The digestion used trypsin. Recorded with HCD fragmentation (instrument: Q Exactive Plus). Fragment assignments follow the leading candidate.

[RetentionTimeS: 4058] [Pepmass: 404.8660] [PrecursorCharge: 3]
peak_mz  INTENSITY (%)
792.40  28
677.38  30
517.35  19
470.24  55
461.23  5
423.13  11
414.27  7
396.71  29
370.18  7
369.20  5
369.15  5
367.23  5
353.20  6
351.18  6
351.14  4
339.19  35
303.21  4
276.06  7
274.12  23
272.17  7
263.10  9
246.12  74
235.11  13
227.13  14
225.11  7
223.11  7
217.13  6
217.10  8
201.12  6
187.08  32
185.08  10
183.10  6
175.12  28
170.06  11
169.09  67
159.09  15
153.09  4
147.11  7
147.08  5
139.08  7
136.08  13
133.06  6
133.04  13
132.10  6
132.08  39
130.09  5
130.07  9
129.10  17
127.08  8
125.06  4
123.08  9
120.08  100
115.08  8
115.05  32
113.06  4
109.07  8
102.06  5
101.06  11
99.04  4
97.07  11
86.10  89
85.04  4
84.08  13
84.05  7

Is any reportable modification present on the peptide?
Yes, it is modified: carbamidomethylation on C5.

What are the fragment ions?
ion	m/z
immonium K-NH3	84.08
immonium L/I	86.10
immonium F	120.08
immonium C(cam)	133.04
immonium W	159.09
y1	175.12
int FD-CO	235.11
a2	246.12
int FD	263.10
b2	274.12
int DC(cam)	276.06
y2	303.21
y5²⁺	339.19
y6²⁺	396.71
int FDC(cam)	423.13
y7-H2O²⁺	461.23
y7²⁺	470.24
y4	517.35
y5	677.38
y6	792.40

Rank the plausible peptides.
SWFDC(cam)ITKR
ID confidence: 99%
Other candidates: none found

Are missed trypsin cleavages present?
1: after K8.

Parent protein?
Ankyrin repeat protein 1 (GL50803_0014859, A8B5K6, Giardia intestinalis), residues 9 to 17.

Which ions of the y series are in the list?
y1, y2, y4, y5, y6 and y7.

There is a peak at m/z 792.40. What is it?
The signal at m/z 792.40 corresponds to y6, namely the last 6 residues (DCITKR), charge 1+.